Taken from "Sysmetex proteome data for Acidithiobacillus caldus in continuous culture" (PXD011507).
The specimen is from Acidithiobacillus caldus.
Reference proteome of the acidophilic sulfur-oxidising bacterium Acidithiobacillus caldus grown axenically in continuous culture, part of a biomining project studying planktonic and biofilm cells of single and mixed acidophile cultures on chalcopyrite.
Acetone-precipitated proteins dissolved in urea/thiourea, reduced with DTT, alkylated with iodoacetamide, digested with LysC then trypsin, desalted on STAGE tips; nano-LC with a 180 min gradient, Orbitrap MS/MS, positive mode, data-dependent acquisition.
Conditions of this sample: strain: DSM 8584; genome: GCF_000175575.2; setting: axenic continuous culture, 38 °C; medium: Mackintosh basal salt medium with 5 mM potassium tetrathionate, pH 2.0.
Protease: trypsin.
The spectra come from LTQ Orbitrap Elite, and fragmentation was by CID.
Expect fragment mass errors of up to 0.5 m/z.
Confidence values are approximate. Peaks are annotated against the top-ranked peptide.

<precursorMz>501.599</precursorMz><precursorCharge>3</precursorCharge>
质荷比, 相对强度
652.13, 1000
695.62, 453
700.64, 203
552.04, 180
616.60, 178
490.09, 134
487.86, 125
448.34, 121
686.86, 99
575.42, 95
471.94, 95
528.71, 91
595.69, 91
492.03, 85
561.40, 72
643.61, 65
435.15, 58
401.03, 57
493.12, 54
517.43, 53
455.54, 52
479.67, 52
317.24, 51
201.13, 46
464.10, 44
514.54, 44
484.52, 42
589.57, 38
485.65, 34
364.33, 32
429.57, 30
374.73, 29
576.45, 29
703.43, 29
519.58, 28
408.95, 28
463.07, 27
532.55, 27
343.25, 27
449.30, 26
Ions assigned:
317.24,y3 +AAR
448.34,y4 +M
561.40,y5 +L
487.86,y8++ +RQE
552.04,y9++ +Q
616.60,y10++ +E
652.13,y11++ +A
695.62,y12++ +S
201.13,b2 +LS
343.25,b6++
471.94,b8++ +QE
528.71,b9++ +L
449.30,y4 isotope
Suggested sequence: LSAEQRQELMAAR (99%)
Molecular formula: C61H107N21O21S; Theoretical neutral mass: 1501.7671 Da; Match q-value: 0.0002; Source protein: Uncharacterized protein (BAE27_11745, A0A1E7YKJ9); Observed mass: 1501.775 Da; Order not shown by the fragments: Q7-E8, A11-R13